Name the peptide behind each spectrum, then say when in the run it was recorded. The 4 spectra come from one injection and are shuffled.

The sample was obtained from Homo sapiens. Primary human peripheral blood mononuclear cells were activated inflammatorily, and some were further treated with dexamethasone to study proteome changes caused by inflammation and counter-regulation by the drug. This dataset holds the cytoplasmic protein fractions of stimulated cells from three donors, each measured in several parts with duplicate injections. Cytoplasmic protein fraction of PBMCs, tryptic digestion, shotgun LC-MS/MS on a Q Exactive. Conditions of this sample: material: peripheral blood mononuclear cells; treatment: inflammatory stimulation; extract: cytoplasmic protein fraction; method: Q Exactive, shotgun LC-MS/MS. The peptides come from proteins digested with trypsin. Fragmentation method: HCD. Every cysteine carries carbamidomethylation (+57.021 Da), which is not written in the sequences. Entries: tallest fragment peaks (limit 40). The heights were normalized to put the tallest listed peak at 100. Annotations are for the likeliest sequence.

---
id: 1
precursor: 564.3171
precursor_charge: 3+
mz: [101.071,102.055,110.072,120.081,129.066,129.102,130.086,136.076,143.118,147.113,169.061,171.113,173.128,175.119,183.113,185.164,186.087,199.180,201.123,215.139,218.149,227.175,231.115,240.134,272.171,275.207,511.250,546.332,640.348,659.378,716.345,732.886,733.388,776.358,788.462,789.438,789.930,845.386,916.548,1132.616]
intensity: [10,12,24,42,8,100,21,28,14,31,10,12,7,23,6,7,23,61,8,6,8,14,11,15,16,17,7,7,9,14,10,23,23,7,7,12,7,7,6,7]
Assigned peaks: 101.071 is imm(Q) | 102.055 is imm(E) | 120.081 is imm(F) | 129.102 is y1-H2O | 130.086 is y1-NH3 | 147.113 is y1 | 199.180 is a2 | 227.175 is b2 | 275.207 is y2 | 546.332 is y5 | 640.348 is y11++ | 732.886 is y13++ | 733.388 is y13++ isotope | 788.462 is y7 | 789.438 is y14++ | 916.548 is y8 | 1132.616 is y10
Candidates:
1. LLGQFSEKELAAEKK 99%
Elution time: 39.1 minutes

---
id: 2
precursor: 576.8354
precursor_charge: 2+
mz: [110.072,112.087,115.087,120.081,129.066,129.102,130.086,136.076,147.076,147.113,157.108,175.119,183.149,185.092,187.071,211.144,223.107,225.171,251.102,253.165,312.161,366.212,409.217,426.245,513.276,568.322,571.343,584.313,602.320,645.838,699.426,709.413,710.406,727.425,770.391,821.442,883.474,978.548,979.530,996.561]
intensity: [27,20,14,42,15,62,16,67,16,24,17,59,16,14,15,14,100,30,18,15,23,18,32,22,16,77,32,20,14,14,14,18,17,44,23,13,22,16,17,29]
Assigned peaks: 112.087 is imm(R-NH3) | 157.108 is y1-H2O | 175.119 is y1 | 185.092 is internal SP | 253.165 is b2-NH3 | 409.217 is y4-NH3 | 426.245 is y4 | 513.276 is y5 | 568.322 is prec-NH3++ | 584.313 is y6 | 699.426 is a6 | 709.413 is b6-H2O | 727.425 is b6 | 770.391 is y7 | 883.474 is y8 | 978.548 is b9 | 979.530 is y9-NH3 | 996.561 is y9
Candidates:
1. RLLWASPPGR 99%
Elution time: 48.5 minutes

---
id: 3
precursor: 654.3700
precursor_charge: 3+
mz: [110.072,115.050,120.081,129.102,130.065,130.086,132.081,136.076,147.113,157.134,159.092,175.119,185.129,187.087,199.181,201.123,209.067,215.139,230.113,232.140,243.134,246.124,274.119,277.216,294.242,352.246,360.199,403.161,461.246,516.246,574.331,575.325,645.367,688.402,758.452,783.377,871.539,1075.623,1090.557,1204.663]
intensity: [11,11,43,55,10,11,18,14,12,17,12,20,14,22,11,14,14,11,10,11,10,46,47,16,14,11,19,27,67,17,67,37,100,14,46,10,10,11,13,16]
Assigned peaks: 120.081 is imm(F) | 157.134 is internal LA-CO | 159.092 is imm(W) | 175.119 is y1 | 185.129 is internal LA | 215.139 is internal LT | 230.113 is internal TQ | 232.140 is y2 | 243.134 is internal EL | 246.124 is a2 | 274.119 is b2 | 360.199 is y3 | 403.161 is b3 | 461.246 is y4 | 516.246 is b4 | 574.331 is y5 | 645.367 is y6 | 758.452 is y7 | 871.539 is y8 | 1075.623 is y10 | 1090.557 is b9 | 1204.663 is y11
Candidates:
1. SWELLKEGFLLALTQGR 99%
Elution time: 226.8 minutes

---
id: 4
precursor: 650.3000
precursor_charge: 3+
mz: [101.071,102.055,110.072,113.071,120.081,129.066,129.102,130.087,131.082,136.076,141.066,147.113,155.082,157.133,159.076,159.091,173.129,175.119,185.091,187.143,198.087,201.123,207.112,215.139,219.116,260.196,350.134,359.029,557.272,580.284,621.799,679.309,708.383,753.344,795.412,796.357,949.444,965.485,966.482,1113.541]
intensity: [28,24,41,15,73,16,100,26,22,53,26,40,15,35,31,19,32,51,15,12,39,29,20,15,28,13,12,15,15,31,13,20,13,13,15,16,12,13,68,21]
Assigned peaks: 101.071 is imm(Q) | 102.055 is imm(E) | 120.081 is imm(F) | 129.066 is internal GA | 131.082 is a2 | 136.076 is imm(Y) | 141.066 is b2-H2O | 159.076 is b2 | 175.119 is y1 | 198.087 is b3-H2O | 350.134 is internal SFD | 557.272 is y9++ | 580.284 is y4 | 621.799 is y10++ | 679.309 is y11++ | 708.383 is y5 | 795.412 is y6 | 796.357 is y13++ | 949.444 is y8-NH3 | 966.482 is y8 | 1113.541 is y9
Candidates:
1. GTGAASFDEFGNSKYQNR 99%
Elution time: 41.8 minutes